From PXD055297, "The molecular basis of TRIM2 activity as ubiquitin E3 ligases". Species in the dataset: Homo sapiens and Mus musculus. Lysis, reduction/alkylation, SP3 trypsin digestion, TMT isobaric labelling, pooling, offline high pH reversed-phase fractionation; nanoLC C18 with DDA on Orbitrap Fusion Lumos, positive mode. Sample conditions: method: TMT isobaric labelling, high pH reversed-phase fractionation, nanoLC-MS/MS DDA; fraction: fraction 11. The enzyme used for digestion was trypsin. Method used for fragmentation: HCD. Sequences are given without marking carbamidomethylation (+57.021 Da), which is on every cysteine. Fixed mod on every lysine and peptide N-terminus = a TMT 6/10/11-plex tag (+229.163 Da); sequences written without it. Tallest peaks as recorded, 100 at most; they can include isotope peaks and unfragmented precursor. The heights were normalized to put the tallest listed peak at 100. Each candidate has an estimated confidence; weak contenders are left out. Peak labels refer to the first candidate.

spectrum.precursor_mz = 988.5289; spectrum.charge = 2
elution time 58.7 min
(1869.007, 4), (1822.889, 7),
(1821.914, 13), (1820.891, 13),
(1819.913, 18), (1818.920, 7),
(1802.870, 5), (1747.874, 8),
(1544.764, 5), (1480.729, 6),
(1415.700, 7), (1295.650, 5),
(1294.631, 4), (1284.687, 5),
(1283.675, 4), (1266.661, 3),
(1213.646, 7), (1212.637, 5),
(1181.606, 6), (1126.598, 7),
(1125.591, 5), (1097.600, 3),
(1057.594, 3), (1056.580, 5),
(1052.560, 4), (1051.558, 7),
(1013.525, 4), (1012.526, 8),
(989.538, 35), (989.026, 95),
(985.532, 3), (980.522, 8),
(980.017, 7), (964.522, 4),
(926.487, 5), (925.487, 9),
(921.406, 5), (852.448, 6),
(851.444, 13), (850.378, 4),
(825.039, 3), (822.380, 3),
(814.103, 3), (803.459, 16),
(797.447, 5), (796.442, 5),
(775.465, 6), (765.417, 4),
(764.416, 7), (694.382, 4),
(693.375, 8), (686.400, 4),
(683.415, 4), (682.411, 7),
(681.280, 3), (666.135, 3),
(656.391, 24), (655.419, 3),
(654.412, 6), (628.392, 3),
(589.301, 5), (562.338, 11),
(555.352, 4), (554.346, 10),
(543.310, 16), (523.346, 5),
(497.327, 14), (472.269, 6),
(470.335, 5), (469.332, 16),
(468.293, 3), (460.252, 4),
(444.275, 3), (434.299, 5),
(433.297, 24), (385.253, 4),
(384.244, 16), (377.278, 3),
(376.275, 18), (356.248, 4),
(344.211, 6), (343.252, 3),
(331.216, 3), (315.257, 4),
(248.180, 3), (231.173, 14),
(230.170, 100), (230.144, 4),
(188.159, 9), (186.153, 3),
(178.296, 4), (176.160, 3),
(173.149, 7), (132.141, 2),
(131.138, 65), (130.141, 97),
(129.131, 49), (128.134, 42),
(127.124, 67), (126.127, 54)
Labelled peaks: y(1) at 376.28, y(2) at 433.30, y(3) at 562.34, y(4) at 693.38, y(5) at 764.42, y(6) at 851.44, y(7) at 964.52, y(8) at 1051.56, y(10) at 1294.63, b(2) at 384.24, b(3) at 497.33, b(4) at 554.35, b(5) at 682.41, b(6) at 796.44, b(7) at 925.49, b(8) at 1012.53, b(9) at 1125.59, b(10) at 1212.64, b(11) at 1283.68, b(11)-17 at 1266.66, a(2) at 356.25, a(3) at 469.33, a(5) at 654.41, parent-17^2 at 980.02, whole tag at 230.17, reporter at 126.13, reporter at 127.12, reporter at 128.13, reporter at 129.13, reporter at 130.14, reporter at 131.14, reporter M+1 at 132.14, whole tag M+1 at 231.17, y(1) M+1 at 377.28, y(2) M+1 at 434.30, a(3) M+1 at 470.34, b(4) M+1 at 555.35, a(5) M+1 at 655.42, b(5) M+1 at 683.42, y(4) M+1 at 694.38, y(5) M+1 at 765.42, y(6) M+1 at 852.45, b(7) M+1 at 926.49, parent-17^2 M+1 at 980.52, b(8) M+1 at 1013.53, y(8) M+1 at 1052.56, b(9) M+1 at 1126.60, b(10) M+1 at 1213.65, b(11) M+1 at 1284.69
First choice: PGLGQNESLSAMEGK
Conf.: 99%
Monoisotopic mass: 1975.0450 Da
Share of listed intensity explained: 65%
Backbone bonds with an ion: 13 of 14
Neutral mass: 1975.043 Da
Order taken from the database: P1-G2